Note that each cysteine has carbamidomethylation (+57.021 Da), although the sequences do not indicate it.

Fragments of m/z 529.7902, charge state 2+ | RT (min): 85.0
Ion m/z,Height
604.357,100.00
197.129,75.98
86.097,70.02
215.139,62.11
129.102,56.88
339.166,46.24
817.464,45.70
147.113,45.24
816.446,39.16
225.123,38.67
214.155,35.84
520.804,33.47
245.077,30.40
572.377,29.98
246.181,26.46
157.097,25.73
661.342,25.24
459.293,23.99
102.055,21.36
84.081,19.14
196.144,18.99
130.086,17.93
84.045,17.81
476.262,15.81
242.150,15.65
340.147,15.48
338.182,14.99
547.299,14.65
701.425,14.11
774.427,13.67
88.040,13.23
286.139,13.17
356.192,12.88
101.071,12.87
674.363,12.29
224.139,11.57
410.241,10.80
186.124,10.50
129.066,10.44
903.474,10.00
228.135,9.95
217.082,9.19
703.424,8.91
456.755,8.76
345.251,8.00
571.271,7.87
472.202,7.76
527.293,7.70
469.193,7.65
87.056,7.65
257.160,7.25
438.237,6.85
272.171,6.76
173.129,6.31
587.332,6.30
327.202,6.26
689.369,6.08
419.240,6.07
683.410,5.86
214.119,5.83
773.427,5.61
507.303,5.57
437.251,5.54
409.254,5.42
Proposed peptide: ELDELNVVK
Match probability: 99%
PTMs: none
Elemental formula: C46H79N11O17
Mass error: +0.3 ppm
Bond coverage: 7 of 8
From protein: Imidazolonepropionase (hutI, P64417)
Protein positions: 26-34
Protein's organism: Staphylococcus aureus
Order taken from the database: E1-L2
Explained peaks: 84.045: imm E-H2O; 84.081: imm K-NH3; 86.097: imm L/I; 87.056: imm N; 88.040: imm D; 102.055: a1; 129.102: y1-H2O; 130.086: y1-NH3; 147.113: y1; 215.139: a2; 225.123: b2-H2O; 246.181: y2; 327.202: internal LNV; 340.147: b3-H2O; 345.251: y3; 456.755: y8-NH3 2+; 459.293: y4; 469.193: b4-H2O; 472.202: internal DELN; 572.377: y5; 683.410: y6-H2O; 701.425: y6; 816.446: y7
Further peaks fit a co-eluting peptide: GVEINGAFPR (2+, m/z 530.28): 157.097: b2; 272.171: y2; 286.139: b3; 419.240: y3; 547.299: y5; 661.342: y6; 774.427: y7; 903.474: y8

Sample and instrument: In terms of species, the sample is from Staphylococcus aureus. Sample conditions: material: cytoplasmic proteins; method: label-free nanoLC-MS/MS. Proteolysis was carried out with trypsin.